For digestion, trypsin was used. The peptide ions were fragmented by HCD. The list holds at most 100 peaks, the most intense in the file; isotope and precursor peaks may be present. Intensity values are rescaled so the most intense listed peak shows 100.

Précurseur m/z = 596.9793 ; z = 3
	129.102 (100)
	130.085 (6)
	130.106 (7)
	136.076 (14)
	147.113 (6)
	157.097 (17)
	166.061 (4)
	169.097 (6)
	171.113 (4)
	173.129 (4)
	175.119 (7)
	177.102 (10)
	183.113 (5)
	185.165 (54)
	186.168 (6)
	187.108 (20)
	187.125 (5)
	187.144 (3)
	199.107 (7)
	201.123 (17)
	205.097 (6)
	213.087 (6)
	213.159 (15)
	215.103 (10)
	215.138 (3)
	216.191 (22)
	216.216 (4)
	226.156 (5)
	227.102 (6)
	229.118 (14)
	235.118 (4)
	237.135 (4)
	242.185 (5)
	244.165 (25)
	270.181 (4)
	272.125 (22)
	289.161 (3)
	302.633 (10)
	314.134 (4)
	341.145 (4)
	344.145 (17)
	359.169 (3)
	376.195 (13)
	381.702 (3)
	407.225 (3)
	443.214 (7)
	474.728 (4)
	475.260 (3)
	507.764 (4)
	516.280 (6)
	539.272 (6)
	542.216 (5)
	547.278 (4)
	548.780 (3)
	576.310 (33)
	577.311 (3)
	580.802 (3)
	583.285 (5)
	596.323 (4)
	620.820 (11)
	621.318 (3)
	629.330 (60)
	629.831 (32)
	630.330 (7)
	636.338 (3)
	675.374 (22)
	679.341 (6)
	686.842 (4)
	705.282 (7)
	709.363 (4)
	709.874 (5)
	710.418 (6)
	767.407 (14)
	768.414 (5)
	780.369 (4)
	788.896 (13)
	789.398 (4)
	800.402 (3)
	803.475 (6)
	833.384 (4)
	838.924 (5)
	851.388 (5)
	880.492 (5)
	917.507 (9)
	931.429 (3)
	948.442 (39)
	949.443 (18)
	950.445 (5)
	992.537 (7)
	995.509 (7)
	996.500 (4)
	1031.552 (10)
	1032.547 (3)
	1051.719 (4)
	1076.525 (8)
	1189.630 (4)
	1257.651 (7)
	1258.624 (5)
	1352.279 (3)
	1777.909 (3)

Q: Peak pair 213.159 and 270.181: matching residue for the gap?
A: The separation is 57.022, consistent with glycine (G) at residue mass 57.021.

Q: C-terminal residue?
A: Arginine [R].

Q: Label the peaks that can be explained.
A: 629.330 b6; 185.165 a2; 576.310 y6; 675.374 y7; 213.159 b2; 788.896 y15++; 376.195 y4; 620.820 y12-NH3++; 1031.552 y10; 917.507 y9; 1257.651 y12; 175.119 y1; 630.330 b6 iso1; 516.280 y10++; 803.475 y8; 186.168 a2 iso1; 583.285 internal-PENNK; 242.185 a3; 780.369 y15-NH3++; 789.398 y15++ iso1; 270.181 b3; 686.842 y13++; 341.145 internal-PEN; 507.764 y10-NH3++; 577.311 y6 iso1; 1032.547 y10 iso1; 621.318 y12-NH3++ iso1; 289.161 y3; 580.802 y11++; 475.260 y5; 548.780 b10-H2O++; 359.169 y4-NH3

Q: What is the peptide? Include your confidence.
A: IVGFDPENNKVTVSGGR
Chance of being right: 99%
Probable co-eluting peptide: TPDIGGIYTTR/2 at m/z 597.31, with 199.107 b2; 314.134 b3; 767.407 y7; 880.492 y8; 995.509 y9